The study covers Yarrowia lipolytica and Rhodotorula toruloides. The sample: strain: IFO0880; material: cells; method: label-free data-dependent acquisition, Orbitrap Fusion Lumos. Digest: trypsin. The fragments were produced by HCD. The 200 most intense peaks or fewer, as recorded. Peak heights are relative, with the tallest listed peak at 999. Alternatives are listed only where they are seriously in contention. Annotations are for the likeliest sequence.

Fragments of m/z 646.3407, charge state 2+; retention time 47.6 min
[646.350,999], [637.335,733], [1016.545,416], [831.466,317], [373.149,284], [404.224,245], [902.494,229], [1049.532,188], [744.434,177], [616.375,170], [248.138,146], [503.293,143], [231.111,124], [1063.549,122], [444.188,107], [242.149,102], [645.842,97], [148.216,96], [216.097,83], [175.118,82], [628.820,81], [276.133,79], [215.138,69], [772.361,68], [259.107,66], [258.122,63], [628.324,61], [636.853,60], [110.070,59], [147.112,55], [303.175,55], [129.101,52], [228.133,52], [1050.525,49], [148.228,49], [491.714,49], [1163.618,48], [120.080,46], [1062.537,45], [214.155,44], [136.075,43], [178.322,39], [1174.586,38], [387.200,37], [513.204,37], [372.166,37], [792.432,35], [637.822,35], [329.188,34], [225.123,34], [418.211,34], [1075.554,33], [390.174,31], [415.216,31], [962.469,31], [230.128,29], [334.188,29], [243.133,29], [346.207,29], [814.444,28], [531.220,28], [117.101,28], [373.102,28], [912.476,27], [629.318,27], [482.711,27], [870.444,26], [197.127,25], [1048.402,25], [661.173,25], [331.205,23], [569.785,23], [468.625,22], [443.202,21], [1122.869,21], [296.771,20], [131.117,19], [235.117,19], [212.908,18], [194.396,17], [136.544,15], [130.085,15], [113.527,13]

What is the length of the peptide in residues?
Residue count: 11.

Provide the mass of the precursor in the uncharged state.
1290.667 Da, where the mass equals 2 times (m/z − 1.00728).

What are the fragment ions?
- 175.118: y1
- 303.175: y2
- 404.224: y3
- 503.293: y4
- 616.375: y5
- 744.434: y6
- 831.466: y7
- 902.494: y8
- 1016.545: y9
- 1163.618: y10
- 276.133: b2
- 390.174: b3
- 387.200: y3-NH3
- 814.444: y7-NH3
- 258.122: b2-H2O
- 259.107: b2-NH3
- 372.166: b3-H2O
- 373.149: b3-NH3
- 443.202: b4-H2O
- 444.188: b4-NH3
- 531.220: b5-NH3
- 772.361: b7-NH3
- 870.444: b8-H2O
- 248.138: a2
- 637.335: precursor-H2O²⁺
- 637.822: precursor-NH3²⁺
- 214.155: internal QL-CO
- 216.097: internal SQ
- 242.149: internal QL
- 120.080: Imm-F

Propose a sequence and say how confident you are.
QFNASQLVTQR - 99%

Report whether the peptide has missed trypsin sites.
It has none.

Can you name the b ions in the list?
b2 and b3.

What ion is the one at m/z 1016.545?
Assignment for m/z 1016.545: y9, i.e. the last 9 residues (NASQLVTQR), charge 1+.